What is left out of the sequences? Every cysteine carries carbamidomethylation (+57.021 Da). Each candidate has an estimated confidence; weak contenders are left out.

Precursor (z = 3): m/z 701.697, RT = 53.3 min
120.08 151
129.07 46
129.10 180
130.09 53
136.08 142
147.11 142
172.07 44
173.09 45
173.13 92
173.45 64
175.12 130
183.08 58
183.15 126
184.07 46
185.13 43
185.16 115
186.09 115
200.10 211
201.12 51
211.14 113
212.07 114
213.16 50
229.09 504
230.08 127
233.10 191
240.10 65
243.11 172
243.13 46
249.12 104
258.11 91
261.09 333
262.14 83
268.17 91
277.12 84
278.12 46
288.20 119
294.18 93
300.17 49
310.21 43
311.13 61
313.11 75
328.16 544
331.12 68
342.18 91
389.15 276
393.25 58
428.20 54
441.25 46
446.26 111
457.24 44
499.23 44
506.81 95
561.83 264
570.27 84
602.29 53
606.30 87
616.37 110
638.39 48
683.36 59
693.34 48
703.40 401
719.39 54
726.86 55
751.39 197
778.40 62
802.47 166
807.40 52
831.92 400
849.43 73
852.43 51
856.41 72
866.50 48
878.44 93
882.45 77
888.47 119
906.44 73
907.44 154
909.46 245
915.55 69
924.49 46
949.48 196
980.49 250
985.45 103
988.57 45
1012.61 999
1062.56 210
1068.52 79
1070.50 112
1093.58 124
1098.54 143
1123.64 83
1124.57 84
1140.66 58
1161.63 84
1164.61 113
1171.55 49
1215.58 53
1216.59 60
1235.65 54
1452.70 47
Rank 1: NNVLPLGCAALAGTPHNIDR
Assignment confidence: 99%
Lower-ranked matches: n/a
Formula: C89H147N29O28S; Intensity explained: 28%; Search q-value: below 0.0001; From protein: Argininosuccinate lyase (argH, A0AA86DZ44); Residues: 190-209; Protein's organism: Sulfurospirillum multivorans; Observed mass: 2102.069 Da; Stretches of unproven order: P5-L6, G7-C8, P15-D19
Identified fragments:
y1	175.12
b2-NH3	212.07
b2	229.09
int PLG	268.17
a3	300.17
int VLP	310.21
b3-NH3	311.13
b3	328.16
int PLGC	428.20
b4	441.25
int PLGCA	499.23
int PLGCAA	570.27
y14 2+	726.86
y6	751.39
y16 2+	831.92
y7	852.43
y17 2+	888.47
y8	909.46
y9	980.49
y10	1093.58
y11	1164.61
y12	1235.65
y14	1452.70

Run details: Species in the dataset: Sulfurospirillum multivorans and Sulfurospirillum cavolei NBRC 109482. Experimental condition: material: cells; extract: crude extract, short SDS gel cleanup. Proteolysis: trypsin. Acquisition: HCD on Orbitrap Fusion.